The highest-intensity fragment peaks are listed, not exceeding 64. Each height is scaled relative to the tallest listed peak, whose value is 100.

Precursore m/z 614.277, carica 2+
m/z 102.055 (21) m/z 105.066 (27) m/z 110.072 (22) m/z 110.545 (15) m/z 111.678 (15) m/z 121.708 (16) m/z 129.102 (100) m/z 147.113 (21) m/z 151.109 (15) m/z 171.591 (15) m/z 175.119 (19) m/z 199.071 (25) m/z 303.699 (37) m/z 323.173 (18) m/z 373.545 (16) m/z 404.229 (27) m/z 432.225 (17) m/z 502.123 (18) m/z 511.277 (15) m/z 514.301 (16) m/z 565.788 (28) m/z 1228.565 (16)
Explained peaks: no assignments
Leading candidate: unidentified
Precursor neutral mass: 1226.539 Da

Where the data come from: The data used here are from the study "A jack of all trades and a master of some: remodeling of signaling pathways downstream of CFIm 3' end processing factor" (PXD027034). Species: Homo sapiens. Experimental condition: material: cultured cells (cell line). Acquisition instrument: Q Exactive HF.